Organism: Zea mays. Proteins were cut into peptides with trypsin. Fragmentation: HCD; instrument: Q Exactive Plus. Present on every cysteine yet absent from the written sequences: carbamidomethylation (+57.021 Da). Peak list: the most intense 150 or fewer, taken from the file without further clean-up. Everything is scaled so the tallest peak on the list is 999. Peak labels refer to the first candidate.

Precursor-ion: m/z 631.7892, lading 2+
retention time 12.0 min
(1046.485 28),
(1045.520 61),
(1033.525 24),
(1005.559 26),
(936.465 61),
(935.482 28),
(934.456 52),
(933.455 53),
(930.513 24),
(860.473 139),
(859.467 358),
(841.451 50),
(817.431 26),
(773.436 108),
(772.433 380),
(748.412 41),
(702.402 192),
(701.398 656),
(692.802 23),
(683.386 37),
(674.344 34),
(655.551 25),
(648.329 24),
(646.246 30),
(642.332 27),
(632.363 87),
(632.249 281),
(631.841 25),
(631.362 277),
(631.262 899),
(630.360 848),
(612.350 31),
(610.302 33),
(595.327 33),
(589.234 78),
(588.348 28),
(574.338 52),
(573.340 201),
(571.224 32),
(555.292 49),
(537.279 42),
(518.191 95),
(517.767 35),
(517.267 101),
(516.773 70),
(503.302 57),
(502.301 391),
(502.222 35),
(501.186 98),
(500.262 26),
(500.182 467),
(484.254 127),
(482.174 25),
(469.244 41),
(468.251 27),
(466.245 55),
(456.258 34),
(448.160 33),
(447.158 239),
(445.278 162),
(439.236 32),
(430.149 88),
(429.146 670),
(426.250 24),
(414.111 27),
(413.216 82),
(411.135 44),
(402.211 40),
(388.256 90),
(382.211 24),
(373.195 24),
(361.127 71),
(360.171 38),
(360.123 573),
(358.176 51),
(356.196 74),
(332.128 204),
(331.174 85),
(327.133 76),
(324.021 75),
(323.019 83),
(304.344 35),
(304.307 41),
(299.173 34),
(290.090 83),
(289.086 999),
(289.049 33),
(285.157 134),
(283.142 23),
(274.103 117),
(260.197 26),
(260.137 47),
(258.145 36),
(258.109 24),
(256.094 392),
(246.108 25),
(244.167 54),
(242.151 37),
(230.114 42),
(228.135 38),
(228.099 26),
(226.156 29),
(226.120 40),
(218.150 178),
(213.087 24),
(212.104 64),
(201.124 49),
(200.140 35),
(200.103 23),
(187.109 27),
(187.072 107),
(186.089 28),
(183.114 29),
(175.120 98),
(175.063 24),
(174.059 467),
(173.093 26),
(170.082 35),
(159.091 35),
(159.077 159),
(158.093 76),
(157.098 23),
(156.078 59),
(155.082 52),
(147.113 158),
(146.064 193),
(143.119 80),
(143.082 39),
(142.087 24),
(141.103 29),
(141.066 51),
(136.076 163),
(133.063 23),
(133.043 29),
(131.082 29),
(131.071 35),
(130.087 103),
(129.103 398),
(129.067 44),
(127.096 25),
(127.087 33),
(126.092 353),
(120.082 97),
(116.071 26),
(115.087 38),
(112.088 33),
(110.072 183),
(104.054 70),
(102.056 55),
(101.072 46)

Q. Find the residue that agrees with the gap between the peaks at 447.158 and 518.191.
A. The gap is 71.033, which matches alanine (A), residue mass 71.037.

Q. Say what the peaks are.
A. 147.113 is y1 +K, 218.150 is y2 +A, 674.344 is y7, 373.195 is y8++ +A, 174.059 is b1 +(+42.01)-M, 289.086 is b2 +D, 360.123 is b3 +A, 447.158 is b4 +S, 518.191 is b5 +A, 589.234 is b6 +A, 646.246 is b7 +G, 129.103 is y1-H2O, 130.087 is y1-NH3, 200.140 is y2-H2O, 201.124 is y2-NH3, 429.146 is b4-H2O, 500.182 is b5-H2O, 571.224 is b6-H2O, 146.064 is a1, 332.128 is a3, 186.089 is int(GAG), 200.103 is int(AAG), 212.104 is int(ASA-H2O), 230.114 is int(ASA), 256.094 is int(DAS-H2O), 274.103 is int(DAS), 104.054 is imm M, 175.063 is b1 iso1, 290.090 is b2 iso1, 361.127 is b3 iso1, 430.149 is b4-H2O iso1, 448.160 is b4 iso1, 501.186 is b5-H2O iso1

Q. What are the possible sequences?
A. (+42.01)-MDASAAGAGGK(+86.00)AK
Estimated confidence: 0.99